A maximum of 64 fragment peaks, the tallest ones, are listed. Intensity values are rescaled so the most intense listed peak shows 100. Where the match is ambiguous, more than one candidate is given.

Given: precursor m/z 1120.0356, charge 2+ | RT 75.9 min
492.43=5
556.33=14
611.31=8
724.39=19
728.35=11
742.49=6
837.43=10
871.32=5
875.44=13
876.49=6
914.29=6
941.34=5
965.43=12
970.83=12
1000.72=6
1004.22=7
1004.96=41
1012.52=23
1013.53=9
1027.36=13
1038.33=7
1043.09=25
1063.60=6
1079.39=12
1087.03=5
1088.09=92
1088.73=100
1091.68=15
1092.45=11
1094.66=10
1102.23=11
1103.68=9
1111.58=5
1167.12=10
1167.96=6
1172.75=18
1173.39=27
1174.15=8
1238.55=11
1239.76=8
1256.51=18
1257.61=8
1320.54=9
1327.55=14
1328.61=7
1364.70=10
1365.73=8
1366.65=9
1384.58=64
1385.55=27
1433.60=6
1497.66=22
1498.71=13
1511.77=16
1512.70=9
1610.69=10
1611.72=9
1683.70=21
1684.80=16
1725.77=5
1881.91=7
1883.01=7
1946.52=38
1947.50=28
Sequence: SVILTDILGAEDHFGDM[Oxidation]DFK (confident)
PTMs: oxidation on M17
Elemental formula: C99H151N23O34S
Error: +2.3 ppm
Explained intensity: 42%
Cleavages seen: 10 of 19
Neutral mass: 2238.057 Da
Matched peaks: y4 at 556.33; b6-H2O at 611.31; b7-H2O at 724.39; y6 at 728.35; b7 at 742.49; b8-H2O at 837.43; y7 at 875.44; y7 isotope at 876.49; y8 at 1012.52; y8 isotope at 1013.53; b11-H2O at 1094.66; y10-H2O at 1238.55; y10 at 1256.51; y10 isotope at 1257.61; y11 at 1327.55; y11 isotope at 1328.61; b13 at 1364.70; b13 isotope at 1365.73; y12-H2O at 1366.65; y12 at 1384.58; y12 isotope at 1385.55; y13 at 1497.66; y13 isotope at 1498.71; b14 at 1511.77; b14 isotope at 1512.70; y14 at 1610.69; y14 isotope at 1611.72; b16 at 1683.70; b16 isotope at 1684.80; y15 at 1725.77

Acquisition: The study examines how the marine verrucomicrobium Lentimonas sp. CC4 degrades complex sulfated fucans from brown algae using a large plasmid carrying many glycoside hydrolases and sulfatases. Proteomes were compared across cultures grown in minimal medium on different carbon sources (iota-carrageenan, galactose, fucose, and sulfated fucans from two algae), in triplicate. Sample conditions: organism: Lentimonas sp; material: cells; extract: soluble proteins, in-gel tryptic digest. Proteolysis was carried out with trypsin. Spectra were acquired by CID fragmentation; the instrument was LTQ Orbitrap. Low-resolution MS/MS; allow 0.5 m/z on fragment masses.